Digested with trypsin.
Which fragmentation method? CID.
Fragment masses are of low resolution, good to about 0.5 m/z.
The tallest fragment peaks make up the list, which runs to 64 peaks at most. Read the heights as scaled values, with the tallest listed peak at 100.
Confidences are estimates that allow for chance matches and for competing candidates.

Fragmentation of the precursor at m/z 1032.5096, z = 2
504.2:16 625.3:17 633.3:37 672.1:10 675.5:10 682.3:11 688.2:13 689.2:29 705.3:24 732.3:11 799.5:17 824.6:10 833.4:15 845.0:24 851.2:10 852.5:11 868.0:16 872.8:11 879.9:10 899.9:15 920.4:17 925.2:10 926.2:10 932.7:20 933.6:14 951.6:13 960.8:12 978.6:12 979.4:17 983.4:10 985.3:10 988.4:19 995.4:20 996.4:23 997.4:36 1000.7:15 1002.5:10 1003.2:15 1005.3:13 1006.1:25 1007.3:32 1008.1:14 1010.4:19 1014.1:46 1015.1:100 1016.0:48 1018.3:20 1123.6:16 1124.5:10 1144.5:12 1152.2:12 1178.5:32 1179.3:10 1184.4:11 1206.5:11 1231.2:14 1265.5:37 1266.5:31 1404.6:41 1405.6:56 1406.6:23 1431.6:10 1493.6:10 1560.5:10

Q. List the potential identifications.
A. SIELQEVSGNSSTVESLER
Assignment confidence: 0.99
Also possible: none

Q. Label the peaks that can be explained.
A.
| m/z | ion |
|---|---|
| 504.2 | y4 |
| 633.3 | y5 |
| 732.3 | y6 |
| 833.4 | y7 |
| 920.4 | y8 |
| 1007.3 | y9 |
| 1178.5 | y11 |
| 1265.5 | y12 |
| 1493.6 | y14 |
| 868.0 | y16^2 |
| 932.7 | y17^2 |
| 799.5 | b7 |
| 1144.5 | b11 |
| 1431.6 | b14 |
| 1560.5 | b15 |
| 682.3 | b6-18 |
| 925.2 | b9-18 |
| 1008.1 | y9 M+1 |
| 1179.3 | y11 M+1 |
| 1266.5 | y12 M+1 |

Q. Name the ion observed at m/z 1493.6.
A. The peak at m/z 1493.6 is the ion y14, which here means the last 14 residues (EVSGNSSTVESLER), charge 1+.

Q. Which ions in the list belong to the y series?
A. y4, y5, y6, y7, y8, y9, y11, y12, y14, y16 and y17.

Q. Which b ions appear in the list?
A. b7, b11, b14 and b15.